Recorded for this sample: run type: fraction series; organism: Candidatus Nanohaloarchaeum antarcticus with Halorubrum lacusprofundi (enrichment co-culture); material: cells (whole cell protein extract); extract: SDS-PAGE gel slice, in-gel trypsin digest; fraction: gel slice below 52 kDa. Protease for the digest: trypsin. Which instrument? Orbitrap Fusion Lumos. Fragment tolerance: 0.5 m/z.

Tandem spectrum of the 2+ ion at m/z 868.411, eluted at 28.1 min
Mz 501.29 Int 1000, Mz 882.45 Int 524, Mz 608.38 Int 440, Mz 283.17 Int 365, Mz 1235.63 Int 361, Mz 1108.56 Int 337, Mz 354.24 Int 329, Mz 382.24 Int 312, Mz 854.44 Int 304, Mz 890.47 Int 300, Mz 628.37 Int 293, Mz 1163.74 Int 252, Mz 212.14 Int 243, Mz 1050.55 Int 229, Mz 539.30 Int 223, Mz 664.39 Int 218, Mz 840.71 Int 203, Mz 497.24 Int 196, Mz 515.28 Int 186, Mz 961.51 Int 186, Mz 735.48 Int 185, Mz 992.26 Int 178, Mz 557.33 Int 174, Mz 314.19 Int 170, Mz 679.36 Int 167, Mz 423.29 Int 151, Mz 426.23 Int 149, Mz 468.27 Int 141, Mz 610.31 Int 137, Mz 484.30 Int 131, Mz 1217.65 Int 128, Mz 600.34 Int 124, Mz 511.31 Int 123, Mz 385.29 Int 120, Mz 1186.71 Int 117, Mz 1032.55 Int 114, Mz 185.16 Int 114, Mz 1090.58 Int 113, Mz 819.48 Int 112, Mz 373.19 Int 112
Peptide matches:
- AIEAGDAPEPVGQPNAAE (high, 90%)
PTMs: none | Monoisotopic mass: 1734.8061 Da | Matched intensity: 50% | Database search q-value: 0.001
Peak identities:
m/z 501.29: y_5
m/z 882.45: y_9
m/z 1235.63: b_13
m/z 1108.56: y_11
m/z 854.44: b_9
m/z 628.37: b_7
m/z 1050.55: b_11
m/z 539.30: b_6-H2O
m/z 557.33: b_6
m/z 314.19: b_3
m/z 610.31: b_7-H2O
m/z 484.30: y_5-NH3
m/z 1217.65: b_13-H2O
m/z 600.34: a_7
m/z 385.29: b_4
m/z 1032.55: b_11-H2O
m/z 185.16: b_2
m/z 1090.58: y_11-H2O